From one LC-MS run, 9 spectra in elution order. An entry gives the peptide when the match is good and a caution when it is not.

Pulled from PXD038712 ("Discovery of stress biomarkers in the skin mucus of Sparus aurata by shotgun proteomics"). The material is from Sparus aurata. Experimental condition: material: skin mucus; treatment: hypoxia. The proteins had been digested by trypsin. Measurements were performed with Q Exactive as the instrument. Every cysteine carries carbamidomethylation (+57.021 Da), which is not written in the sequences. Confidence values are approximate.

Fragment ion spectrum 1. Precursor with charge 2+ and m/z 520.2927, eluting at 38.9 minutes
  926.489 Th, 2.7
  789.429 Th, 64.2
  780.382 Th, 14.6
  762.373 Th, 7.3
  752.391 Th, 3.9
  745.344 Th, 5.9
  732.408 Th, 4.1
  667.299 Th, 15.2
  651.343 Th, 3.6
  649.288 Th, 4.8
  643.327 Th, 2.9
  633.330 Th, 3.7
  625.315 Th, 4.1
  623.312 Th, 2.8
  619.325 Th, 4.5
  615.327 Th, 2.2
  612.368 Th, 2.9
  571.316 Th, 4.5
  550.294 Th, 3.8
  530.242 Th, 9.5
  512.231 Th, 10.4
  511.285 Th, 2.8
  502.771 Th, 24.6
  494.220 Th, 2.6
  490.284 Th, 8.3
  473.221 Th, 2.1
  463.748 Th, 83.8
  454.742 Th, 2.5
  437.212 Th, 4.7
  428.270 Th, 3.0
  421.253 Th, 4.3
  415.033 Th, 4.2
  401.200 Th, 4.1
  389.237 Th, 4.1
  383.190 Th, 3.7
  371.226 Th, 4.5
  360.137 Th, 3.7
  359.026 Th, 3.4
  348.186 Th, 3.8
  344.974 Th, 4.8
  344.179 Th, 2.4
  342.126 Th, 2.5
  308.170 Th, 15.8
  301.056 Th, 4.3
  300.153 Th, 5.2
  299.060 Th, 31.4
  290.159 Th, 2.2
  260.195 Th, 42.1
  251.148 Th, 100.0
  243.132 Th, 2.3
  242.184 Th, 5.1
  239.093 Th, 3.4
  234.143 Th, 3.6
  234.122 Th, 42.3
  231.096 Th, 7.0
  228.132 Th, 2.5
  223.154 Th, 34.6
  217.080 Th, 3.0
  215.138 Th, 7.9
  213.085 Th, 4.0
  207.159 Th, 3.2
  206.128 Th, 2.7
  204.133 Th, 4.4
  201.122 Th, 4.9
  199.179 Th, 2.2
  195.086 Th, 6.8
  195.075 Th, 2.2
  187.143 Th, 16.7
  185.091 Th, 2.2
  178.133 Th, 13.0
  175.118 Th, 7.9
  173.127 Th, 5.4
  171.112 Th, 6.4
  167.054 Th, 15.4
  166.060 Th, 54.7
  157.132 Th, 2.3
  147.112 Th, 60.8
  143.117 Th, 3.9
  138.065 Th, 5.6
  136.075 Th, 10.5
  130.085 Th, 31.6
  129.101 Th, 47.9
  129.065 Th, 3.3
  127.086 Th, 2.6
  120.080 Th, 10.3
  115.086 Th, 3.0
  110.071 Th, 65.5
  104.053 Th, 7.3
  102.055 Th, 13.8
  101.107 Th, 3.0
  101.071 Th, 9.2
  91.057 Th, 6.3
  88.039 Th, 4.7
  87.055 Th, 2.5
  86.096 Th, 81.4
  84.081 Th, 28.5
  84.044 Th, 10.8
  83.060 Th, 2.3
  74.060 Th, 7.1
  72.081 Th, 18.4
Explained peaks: 147.11 (y1), 260.20 (y2), 389.24 (y3), 490.28 (y4), 619.33 (y5), 732.41 (y6), 789.43 (y7), 926.49 (y8), 463.75 (y8++), 251.15 (b2), 308.17 (b3), 421.25 (b4), 550.29 (b5), 651.34 (b6), 780.38 (b7), 129.10 (y1-H2O), 130.09 (y1-NH3), 242.18 (y2-H2O), 371.23 (y3-H2O), 454.74 (y8-H2O++), 290.16 (b3-H2O), 633.33 (b6-H2O), 762.37 (b7-H2O), 223.15 (a2), 752.39 (a7), 511.29 (precursor-H2O++), 143.12 (GL-CO internal), 171.11 (GL internal), 195.09 (HG internal), 213.09 (ET-H2O internal), 215.14 (LE-CO internal), 231.10 (ET internal), 243.13 (LE internal), 300.15 (GLE internal), 342.13 (ETE-H2O internal), 344.18 (LET internal), 360.14 (ETE internal), 401.20 (GLET internal), 437.21 (HGLE internal), 473.22 (LETE internal), 74.06 (immonium T), 84.04 (immonium E-H2O), 84.08 (immonium K-NH3), 86.10 (immonium L/I), 101.11 (immonium K), 102.06 (immonium E), 110.07 (immonium H)
Proposed sequence: LHGLETEIK (prob. 0.99)
Calculated mass: 1038.5710 Da
Intensity explained: 66%
Taxon: Sparus aurata

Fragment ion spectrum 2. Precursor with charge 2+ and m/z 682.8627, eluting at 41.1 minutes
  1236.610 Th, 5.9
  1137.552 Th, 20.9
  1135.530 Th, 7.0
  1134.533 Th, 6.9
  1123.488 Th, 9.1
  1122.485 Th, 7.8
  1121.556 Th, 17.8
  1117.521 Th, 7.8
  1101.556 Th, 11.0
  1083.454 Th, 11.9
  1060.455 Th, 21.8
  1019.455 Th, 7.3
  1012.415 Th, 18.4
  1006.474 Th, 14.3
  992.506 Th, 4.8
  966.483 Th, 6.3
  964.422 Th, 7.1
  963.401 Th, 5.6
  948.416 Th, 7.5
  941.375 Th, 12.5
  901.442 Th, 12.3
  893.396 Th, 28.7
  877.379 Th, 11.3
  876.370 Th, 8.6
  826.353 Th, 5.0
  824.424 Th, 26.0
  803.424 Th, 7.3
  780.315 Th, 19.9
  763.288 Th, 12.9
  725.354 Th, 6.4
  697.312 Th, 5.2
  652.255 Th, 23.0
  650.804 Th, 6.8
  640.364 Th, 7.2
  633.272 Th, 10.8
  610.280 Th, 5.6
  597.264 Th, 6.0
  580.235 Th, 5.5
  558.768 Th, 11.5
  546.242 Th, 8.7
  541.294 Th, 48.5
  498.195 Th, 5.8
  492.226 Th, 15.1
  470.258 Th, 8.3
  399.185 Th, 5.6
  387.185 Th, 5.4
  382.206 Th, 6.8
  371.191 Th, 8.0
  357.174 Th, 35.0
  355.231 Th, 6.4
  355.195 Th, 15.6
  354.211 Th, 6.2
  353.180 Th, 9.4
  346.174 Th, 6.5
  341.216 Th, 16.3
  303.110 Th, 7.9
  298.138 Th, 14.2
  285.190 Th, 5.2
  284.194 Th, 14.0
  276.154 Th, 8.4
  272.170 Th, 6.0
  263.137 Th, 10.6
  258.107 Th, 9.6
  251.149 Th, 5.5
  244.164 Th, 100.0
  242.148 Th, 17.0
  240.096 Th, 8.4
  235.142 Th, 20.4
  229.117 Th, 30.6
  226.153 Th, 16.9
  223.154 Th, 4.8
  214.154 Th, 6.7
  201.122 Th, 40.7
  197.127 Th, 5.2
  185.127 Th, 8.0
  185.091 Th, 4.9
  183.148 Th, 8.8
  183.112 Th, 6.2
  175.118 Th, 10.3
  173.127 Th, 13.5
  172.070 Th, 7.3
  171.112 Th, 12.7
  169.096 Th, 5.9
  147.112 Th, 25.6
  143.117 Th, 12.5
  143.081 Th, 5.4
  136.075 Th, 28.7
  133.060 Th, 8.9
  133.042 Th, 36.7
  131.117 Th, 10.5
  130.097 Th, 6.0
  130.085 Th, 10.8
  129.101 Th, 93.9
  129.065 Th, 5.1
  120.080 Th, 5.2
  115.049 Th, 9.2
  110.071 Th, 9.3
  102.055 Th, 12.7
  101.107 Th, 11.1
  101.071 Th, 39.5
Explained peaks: 147.11 (y1), 244.16 (y2), 541.29 (y5), 640.36 (y6), 803.42 (y7), 966.48 (y8), 1137.55 (y10), 1236.61 (y11), 285.19 (b3), 725.35 (b6), 824.42 (b7), 992.51 (b9), 1121.56 (b10), 129.10 (y1-H2O), 130.09 (y1-NH3), 226.15 (y2-H2O), 355.20 (y3-H2O), 382.21 (b4-NH3), 101.11 (a1), 298.14 (PAE internal), 498.20 (GNYY internal), 102.06 (immonium E), 136.08 (immonium Y)
Proposed sequence: KVGNYYVPAEPK (prob. 0.99)
Calculated mass: 1363.7136 Da
Intensity explained: 36%
Taxon: Sparus aurata
Another precursor seems to contribute: VEQLLQCSEEK [z=2] - 229.12 (b2), 276.15 (y2), 357.17 (b3), 470.26 (b4), 492.23 (y4), 652.26 (y5), 780.32 (y6), 893.40 (y7), 1006.47 (y8), 1134.53 (y9)

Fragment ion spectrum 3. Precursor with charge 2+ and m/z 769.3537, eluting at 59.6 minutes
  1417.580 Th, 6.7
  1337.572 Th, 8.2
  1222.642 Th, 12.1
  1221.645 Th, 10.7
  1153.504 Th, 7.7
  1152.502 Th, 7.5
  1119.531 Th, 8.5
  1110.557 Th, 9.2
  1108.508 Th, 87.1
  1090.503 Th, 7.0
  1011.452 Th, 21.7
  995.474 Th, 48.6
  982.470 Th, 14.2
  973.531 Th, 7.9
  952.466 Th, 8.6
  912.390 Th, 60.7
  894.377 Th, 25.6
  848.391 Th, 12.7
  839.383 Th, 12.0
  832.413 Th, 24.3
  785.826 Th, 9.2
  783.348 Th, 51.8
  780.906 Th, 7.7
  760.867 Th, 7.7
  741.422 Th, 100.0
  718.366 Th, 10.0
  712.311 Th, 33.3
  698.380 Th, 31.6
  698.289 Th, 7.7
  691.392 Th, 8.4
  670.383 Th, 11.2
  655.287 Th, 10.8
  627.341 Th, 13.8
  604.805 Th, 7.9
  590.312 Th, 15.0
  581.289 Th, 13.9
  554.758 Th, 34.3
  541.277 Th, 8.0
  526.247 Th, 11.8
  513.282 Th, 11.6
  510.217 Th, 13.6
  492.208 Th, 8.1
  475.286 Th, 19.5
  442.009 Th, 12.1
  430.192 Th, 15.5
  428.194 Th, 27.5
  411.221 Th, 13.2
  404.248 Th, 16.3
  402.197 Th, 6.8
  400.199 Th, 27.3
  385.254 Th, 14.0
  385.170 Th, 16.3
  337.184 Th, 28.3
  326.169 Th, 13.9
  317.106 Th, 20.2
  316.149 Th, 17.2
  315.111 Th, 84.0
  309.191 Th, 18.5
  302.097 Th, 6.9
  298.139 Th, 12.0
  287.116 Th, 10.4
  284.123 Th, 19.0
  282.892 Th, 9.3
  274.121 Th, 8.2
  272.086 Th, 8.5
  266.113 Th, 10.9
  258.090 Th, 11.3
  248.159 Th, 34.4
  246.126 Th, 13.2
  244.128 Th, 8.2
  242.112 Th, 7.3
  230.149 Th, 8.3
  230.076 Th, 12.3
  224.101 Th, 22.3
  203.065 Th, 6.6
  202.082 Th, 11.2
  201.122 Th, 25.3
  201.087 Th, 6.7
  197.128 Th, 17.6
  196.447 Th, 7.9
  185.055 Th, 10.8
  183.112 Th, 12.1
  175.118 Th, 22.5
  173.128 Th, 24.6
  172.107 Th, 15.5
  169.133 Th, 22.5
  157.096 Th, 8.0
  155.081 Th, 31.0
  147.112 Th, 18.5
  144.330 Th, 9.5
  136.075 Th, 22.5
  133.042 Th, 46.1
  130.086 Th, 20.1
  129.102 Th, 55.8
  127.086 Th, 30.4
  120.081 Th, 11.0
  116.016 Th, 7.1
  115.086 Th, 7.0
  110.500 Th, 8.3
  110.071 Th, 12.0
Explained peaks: 147.11 (y1), 248.16 (y2), 411.22 (y3), 526.25 (y4), 655.29 (y5), 712.31 (y6), 783.35 (y7), 912.39 (y8), 1011.45 (y9), 1108.51 (y10), 554.76 (y10++), 1337.57 (y12), 201.12 (b2), 316.15 (b3), 430.19 (b4), 129.10 (y1-H2O), 130.09 (y1-NH3), 230.15 (y2-H2O), 894.38 (y8-H2O), 1090.50 (y10-H2O), 183.11 (b2-H2O), 298.14 (b3-H2O), 510.22 (b5-NH3), 173.13 (a2), 402.20 (a4), 302.10 (GED internal), 317.11 (SDN internal), 326.17 (PVE internal), 136.08 (immonium Y)
Proposed sequence: LSDNPVEAGEDYTK (prob. 0.99)
Calculated mass: 1536.6944 Da
Intensity explained: 37%
Taxon: Sparus aurata
Another precursor seems to contribute: GPCIIYNQDAGVTK [z=2] - 155.08 (b2), 315.11 (b3), 404.25 (y4), 428.19 (b4), 475.29 (y5), 541.28 (b5), 590.31 (y6), 718.37 (y7), 832.41 (y8), 995.47 (y9), 1221.65 (y11)

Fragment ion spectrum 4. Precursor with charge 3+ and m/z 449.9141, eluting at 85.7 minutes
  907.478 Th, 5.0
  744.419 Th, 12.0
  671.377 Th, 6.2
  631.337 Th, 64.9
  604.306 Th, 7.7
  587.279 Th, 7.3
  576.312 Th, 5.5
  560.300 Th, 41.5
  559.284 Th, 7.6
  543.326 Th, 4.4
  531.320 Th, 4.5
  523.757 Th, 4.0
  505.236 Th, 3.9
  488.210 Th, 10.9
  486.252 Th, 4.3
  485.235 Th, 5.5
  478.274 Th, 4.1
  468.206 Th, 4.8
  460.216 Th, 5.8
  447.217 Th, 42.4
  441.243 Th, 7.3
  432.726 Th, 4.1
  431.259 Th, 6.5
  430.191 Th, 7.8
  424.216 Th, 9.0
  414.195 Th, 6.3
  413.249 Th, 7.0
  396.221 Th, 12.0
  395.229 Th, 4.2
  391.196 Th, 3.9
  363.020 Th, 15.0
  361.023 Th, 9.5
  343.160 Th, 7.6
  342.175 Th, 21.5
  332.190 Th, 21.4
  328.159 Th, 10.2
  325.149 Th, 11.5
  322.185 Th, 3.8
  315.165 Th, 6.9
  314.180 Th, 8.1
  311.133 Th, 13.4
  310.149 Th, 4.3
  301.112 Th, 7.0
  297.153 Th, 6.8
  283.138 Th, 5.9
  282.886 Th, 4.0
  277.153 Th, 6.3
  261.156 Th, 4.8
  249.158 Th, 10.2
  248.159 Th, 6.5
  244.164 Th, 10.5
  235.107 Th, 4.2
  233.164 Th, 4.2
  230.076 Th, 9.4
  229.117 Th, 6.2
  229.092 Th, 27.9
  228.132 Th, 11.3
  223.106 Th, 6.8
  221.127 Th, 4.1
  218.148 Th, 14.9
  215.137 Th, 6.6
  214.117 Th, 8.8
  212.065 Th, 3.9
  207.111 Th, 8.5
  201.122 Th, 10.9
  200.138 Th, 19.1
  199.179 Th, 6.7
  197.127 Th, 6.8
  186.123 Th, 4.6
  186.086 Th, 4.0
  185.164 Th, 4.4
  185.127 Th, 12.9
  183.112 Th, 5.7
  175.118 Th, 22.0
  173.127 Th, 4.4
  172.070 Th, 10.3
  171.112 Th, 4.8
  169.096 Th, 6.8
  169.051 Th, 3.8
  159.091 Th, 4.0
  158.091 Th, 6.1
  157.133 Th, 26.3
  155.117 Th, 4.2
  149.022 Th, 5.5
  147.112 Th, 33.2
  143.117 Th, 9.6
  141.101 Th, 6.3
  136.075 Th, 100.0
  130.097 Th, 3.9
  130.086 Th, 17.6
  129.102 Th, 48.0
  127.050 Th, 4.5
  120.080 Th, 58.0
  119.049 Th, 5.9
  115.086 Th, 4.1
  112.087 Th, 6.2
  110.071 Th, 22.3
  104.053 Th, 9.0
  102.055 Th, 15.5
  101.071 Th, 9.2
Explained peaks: 147.11 (y1), 218.15 (y2), 332.19 (y3), 447.22 (y4), 560.30 (y5), 631.34 (y6), 744.42 (y7), 907.48 (y8), 214.12 (b2), 328.16 (b4), 441.24 (b5), 604.31 (b6), 129.10 (y1-H2O), 130.09 (y1-NH3), 200.14 (y2-H2O), 201.12 (y2-NH3), 314.18 (y3-H2O), 315.17 (y3-NH3), 430.19 (y4-NH3), 310.15 (b4-H2O), 311.13 (b4-NH3), 424.22 (b5-NH3), 587.28 (b6-NH3), 186.12 (a2), 413.25 (a5), 576.31 (a6), 228.13 (GGI internal), 229.09 (NGG internal), 301.11 (DNA internal), 342.18 (NGGI internal), 343.16 (IDN internal), 391.20 (GGIY internal), 414.20 (AIDN internal), 136.08 (immonium Y)
Proposed sequence: VNGGIYLAIDNAK (prob. 0.98)
Calculated mass: 1346.7194 Da
Intensity explained: 54%
Taxon: Sparus aurata

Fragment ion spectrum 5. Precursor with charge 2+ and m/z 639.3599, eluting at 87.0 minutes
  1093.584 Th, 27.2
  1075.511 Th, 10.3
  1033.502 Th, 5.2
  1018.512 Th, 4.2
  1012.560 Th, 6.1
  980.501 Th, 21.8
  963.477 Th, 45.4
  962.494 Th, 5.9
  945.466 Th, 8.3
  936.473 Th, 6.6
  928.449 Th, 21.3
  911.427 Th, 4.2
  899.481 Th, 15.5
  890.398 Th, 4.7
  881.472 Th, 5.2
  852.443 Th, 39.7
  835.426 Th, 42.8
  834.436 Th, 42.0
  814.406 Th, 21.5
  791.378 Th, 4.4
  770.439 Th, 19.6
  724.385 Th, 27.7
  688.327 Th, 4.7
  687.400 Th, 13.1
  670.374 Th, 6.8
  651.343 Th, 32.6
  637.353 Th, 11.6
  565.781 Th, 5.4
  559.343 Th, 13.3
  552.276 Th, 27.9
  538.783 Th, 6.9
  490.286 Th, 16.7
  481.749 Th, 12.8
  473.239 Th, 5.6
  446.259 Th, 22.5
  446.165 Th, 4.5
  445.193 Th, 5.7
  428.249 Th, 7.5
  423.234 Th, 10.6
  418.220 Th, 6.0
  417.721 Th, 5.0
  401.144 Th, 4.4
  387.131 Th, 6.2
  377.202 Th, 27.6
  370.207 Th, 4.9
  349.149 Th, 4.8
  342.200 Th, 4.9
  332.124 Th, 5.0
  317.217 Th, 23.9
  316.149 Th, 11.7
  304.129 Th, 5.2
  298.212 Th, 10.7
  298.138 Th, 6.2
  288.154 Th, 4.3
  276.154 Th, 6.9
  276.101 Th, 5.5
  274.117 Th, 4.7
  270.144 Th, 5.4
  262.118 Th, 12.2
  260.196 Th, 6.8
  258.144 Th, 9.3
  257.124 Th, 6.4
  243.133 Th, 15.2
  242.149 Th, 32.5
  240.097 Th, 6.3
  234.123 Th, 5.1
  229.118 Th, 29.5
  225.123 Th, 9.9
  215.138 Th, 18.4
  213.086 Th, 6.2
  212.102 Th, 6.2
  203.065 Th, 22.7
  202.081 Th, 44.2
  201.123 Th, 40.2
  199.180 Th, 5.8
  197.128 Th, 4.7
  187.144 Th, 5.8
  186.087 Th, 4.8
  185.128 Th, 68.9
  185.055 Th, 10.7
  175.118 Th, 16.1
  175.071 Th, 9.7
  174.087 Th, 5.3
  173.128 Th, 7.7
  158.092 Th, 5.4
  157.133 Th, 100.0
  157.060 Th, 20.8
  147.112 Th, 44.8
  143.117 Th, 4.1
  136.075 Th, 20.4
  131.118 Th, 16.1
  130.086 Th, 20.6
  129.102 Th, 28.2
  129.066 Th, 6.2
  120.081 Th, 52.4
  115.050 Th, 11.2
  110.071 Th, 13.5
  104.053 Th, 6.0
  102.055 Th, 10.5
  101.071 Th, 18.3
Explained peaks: 147.11 (y1), 276.15 (y2), 377.20 (y3), 490.29 (y4), 637.35 (y5), 724.39 (y6), 852.44 (y7), 980.50 (y8), 1093.58 (y9), 185.13 (b2), 298.21 (b3), 129.10 (y1-H2O), 130.09 (y1-NH3), 258.14 (y2-H2O), 834.44 (y7-H2O), 417.72 (y7-H2O++), 962.49 (y8-H2O), 963.48 (y8-NH3), 481.75 (y8-H2O++), 538.78 (y9-NH3++), 157.13 (a2), 187.14 (LT-CO internal), 197.13 (LT-H2O internal), 215.14 (LT internal), 242.15 (LQ internal), 257.12 (QQ internal), 370.21 (LQQ internal), 101.07 (immonium Q), 102.06 (immonium E), 120.08 (immonium F)
Proposed sequence: AILQQSFLTEK (prob. 0.99)
Calculated mass: 1276.7027 Da
Intensity explained: 48%
Taxon: Sparus aurata
Another precursor seems to contribute: SNFNYVEFTR [z=2] - 175.12 (y1), 202.08 (b2), 349.15 (b3), 423.23 (y3), 552.28 (y4), 651.34 (y5), 814.41 (y6), 928.45 (y7), 1075.51 (y8)

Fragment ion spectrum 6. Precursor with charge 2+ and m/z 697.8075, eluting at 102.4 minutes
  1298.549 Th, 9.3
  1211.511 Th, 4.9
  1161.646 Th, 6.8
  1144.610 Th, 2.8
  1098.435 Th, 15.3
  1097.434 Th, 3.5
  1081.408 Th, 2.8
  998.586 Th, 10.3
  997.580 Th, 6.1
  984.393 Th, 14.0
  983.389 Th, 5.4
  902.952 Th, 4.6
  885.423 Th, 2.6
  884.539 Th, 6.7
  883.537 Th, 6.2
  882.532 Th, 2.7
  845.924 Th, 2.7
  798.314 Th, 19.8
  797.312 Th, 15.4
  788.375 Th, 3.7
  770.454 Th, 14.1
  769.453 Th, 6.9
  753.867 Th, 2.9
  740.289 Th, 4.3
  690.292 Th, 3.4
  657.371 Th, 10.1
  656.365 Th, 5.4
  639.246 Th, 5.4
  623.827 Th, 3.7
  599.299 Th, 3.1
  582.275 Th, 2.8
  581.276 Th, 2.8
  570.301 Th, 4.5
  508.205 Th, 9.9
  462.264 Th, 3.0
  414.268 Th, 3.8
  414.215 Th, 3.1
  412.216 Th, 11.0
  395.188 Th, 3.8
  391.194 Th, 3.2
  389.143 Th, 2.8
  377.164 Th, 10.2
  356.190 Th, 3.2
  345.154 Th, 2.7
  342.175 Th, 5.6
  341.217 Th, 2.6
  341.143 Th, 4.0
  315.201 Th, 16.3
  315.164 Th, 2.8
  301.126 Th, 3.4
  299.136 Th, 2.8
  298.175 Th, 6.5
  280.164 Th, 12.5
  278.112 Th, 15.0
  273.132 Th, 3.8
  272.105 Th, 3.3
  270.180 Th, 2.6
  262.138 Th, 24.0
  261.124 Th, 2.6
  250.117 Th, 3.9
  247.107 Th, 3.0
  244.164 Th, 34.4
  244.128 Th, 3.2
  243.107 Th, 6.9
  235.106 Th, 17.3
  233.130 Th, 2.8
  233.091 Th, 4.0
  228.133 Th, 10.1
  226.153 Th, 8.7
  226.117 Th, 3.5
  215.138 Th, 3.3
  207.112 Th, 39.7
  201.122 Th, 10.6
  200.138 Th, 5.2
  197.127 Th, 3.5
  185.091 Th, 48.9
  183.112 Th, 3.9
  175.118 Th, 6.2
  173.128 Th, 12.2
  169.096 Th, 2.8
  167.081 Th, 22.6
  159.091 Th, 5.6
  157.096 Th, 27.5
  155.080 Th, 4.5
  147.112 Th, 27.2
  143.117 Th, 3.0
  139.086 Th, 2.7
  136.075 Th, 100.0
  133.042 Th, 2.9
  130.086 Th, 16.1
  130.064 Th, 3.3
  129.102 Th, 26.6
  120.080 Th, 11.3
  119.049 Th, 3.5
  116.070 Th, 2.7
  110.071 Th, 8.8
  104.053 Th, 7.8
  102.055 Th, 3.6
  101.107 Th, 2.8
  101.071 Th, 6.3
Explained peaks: none
Proposed sequence: unassigned

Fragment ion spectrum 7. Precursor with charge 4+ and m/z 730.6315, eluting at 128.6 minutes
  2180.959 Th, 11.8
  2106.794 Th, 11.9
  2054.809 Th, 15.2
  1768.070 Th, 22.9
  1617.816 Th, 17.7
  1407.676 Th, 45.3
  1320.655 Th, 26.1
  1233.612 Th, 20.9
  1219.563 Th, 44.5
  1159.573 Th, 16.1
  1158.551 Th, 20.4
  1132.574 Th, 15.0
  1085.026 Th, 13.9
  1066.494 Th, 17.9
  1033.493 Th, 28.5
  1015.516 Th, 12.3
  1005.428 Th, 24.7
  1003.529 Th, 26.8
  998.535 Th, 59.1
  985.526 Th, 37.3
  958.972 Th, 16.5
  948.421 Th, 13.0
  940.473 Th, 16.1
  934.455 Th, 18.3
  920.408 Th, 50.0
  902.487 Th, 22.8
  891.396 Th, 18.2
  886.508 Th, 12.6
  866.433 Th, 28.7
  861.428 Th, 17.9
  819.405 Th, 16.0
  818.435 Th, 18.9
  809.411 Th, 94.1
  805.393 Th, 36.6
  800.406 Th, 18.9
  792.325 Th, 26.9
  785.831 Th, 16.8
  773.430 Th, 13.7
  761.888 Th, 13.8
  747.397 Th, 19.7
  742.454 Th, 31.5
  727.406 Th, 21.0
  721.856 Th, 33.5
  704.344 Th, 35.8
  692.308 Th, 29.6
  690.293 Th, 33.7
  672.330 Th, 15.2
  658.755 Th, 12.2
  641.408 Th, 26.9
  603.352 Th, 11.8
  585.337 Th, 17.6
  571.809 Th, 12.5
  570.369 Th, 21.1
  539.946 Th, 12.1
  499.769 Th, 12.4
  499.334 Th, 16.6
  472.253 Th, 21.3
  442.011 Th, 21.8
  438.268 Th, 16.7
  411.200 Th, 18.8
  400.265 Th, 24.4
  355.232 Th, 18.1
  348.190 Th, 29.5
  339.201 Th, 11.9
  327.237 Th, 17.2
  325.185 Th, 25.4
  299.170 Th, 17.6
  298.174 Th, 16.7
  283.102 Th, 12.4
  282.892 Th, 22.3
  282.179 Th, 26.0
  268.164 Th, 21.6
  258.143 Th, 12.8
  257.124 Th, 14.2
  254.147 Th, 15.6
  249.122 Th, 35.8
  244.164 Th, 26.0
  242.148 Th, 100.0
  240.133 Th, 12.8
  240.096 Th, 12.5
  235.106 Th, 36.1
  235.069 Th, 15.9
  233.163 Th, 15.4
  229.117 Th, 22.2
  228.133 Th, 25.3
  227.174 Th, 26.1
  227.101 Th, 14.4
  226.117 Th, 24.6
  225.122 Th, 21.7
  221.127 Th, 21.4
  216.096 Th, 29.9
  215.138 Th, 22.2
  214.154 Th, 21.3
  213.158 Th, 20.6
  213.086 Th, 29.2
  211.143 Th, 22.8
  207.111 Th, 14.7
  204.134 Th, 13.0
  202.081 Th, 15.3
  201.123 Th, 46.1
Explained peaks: none
Proposed sequence: no peptide assigned

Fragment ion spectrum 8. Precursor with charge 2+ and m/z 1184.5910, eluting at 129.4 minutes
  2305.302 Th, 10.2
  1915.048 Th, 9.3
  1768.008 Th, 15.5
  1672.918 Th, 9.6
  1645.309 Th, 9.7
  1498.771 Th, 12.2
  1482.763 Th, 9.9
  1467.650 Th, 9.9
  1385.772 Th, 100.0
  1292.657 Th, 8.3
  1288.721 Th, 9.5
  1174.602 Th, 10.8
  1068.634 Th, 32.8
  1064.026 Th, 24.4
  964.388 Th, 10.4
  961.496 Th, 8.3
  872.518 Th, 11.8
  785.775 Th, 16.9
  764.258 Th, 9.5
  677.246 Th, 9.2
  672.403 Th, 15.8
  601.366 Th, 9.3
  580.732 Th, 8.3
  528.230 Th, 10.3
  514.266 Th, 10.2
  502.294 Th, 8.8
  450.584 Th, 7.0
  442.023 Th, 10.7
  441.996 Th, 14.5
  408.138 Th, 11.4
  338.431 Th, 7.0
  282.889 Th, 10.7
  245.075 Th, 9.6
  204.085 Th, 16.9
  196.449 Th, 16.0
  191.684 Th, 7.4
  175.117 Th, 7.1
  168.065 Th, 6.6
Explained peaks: none
Proposed sequence: no confident match

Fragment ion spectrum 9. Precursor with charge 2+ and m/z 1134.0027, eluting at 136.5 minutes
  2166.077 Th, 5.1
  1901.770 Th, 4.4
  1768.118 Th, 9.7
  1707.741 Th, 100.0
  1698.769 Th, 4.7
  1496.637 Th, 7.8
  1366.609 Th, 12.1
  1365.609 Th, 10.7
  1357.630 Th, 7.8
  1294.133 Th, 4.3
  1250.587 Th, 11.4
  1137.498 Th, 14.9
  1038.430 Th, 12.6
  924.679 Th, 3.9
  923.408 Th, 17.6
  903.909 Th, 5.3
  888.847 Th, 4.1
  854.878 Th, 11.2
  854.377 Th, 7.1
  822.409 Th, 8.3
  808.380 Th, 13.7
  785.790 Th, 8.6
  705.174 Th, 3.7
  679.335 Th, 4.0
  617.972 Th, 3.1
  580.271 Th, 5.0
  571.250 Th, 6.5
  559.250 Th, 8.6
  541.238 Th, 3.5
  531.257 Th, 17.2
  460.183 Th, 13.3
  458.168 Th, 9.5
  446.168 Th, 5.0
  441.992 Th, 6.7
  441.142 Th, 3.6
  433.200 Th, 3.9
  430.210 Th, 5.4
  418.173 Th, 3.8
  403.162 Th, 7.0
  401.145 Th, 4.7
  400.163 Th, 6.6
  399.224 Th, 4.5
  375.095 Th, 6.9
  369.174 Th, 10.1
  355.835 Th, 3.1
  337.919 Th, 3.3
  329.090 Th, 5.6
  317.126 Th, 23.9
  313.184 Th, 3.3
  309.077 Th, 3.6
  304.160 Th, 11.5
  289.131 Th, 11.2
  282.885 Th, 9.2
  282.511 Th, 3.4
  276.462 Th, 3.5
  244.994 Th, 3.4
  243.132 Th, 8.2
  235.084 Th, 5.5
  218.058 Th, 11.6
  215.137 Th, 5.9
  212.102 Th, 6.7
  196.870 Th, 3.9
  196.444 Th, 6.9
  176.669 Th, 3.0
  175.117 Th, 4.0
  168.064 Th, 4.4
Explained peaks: none
Proposed sequence: no confident match